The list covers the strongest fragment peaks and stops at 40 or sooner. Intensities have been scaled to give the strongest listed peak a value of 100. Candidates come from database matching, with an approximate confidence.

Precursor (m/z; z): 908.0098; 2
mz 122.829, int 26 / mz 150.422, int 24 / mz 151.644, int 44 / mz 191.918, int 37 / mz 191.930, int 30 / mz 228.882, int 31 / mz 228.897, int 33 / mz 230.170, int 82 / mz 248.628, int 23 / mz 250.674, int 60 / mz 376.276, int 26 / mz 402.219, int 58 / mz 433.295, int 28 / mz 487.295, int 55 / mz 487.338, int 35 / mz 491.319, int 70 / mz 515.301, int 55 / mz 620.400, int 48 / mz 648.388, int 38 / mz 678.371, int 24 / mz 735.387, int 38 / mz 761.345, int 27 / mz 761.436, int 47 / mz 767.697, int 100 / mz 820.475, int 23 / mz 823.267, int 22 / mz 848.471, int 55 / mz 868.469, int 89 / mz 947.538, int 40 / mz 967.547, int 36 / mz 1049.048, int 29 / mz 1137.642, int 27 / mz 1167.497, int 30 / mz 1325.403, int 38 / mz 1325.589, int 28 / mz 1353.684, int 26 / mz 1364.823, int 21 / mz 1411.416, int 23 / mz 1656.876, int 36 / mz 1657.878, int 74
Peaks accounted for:
whole tag 230.170
y1 376.276
b2 402.219
y2 433.295
b3 515.301
y5 648.388
b4 678.371
b5 735.387
a6 820.475
b6 848.471
y7 868.469
b7 947.538
y8 967.547
y10 1137.642
Interpretation: (+229.16)-GDIYGIVGYSGAGK(+229.16)
Match confidence: 99%
Close rivals: none
Molecular formula: C77[13C]8H133N17[15N]2O24
Backbone bonds with an ion: 9 of 13
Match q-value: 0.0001
Measured neutral mass: 1814.005 Da
Order taken from the database: G1-D2, G8-Y9, S10-A12

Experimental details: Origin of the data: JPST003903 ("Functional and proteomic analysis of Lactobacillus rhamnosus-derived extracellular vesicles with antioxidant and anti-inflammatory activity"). The sample was sourced from Lacticaseibacillus rhamnosus. Sample conditions: strain: BS-Pro-8 (KCTC 15876BP); material: bacterial vesicles (extracellular vesicles and cell-derived vesicles, pooled); method: TMT 6-plex, nano-LC C18, Orbitrap Exploris 480; tmt channels: extracellular vesicles and cell-derived vesicles. For digestion, trypsin was used. Ion dissociation was performed by HCD.